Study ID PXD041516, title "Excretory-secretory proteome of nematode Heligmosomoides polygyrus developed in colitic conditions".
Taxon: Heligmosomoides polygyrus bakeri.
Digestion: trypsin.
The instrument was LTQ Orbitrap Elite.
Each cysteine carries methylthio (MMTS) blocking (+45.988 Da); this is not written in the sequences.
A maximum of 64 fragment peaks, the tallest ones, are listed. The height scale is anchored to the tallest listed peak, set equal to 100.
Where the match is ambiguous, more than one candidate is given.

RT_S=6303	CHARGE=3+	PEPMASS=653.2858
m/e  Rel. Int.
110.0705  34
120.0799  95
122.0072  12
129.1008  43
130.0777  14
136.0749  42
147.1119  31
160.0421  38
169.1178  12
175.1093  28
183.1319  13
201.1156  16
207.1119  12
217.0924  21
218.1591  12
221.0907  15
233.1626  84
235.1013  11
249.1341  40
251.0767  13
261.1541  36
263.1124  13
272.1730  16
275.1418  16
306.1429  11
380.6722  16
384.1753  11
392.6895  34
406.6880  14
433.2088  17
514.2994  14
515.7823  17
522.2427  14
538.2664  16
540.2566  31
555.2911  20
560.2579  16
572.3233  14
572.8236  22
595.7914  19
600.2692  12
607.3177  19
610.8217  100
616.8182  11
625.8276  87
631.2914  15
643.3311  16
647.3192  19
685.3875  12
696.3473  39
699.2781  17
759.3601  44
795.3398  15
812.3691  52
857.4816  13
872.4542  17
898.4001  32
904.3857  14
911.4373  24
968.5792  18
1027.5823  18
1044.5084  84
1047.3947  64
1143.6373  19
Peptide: NGEFHNLVCSDGVW[+15.9949]YR (confidence 0.40)
Explained peaks:
imm(H) 110.0705
imm(F) 120.0799
imm(Y) 136.0749
b7^2+ 406.6880
y3-H2O 522.2427
y3 540.2566
y5 696.3473
b6 699.2781
b7-NH3 795.3398
b7 812.3691
y7 898.4001
b8 911.4373
y8 1047.3947